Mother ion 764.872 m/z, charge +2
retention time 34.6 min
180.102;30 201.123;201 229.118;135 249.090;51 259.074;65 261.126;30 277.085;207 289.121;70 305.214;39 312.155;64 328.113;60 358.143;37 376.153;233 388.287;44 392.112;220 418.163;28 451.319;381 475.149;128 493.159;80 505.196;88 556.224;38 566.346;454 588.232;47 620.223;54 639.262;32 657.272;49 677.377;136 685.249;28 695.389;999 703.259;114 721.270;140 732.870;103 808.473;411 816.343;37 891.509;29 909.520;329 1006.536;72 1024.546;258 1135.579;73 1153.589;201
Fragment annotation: y1 +K[+304.2071] = 451.319, y2 +D = 566.346, y3 +E = 695.389, y4 +I = 808.473, y5 +T = 909.520, y6 +D = 1024.546, y7 +E = 1153.589, b2 +DI = 229.118, b3 +M[+15.9949] = 376.153, b4 +E = 505.196, b5 +D = 620.223, b6 +T = 721.270, y3-H2O = 677.377, y5-H2O = 891.509, y6-H2O = 1006.536, y7-H2O = 1135.579, b3-CH4SO = 312.155, b3-H2O = 358.143, b5-CH4SO = 556.224, b6-CH4SO = 657.272, b6-H2O = 703.259, b7-H2O = 816.343, a2 = 201.123, parent-CH4SO++ = 732.870, M[+15.9949]E-CO internal = 249.090, M[+15.9949]E-H2O internal = 259.074, IM[+15.9949] internal = 261.126, M[+15.9949]E internal = 277.085, M[+15.9949]ED internal = 392.112, M[+15.9949]EDT internal = 493.159, whole tag = 305.214
Best match: DIM[+15.9949]EDTIEDK[+304.2071] - 0.99
Modifications: oxidation on M3 and a TMTpro tag on K10
Chemical formula: C57[13C]7H106N12[15N]2O26S
Share of listed intensity explained: 92%
Bonds covered: 8 of 9
Taxon: Mus musculus

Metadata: The specimen is from Mus musculus. Sample conditions: extract: streptavidin-enriched biotinylated proteins; fraction: fraction 1. Enzyme: trypsin. Ion dissociation was performed by HCD.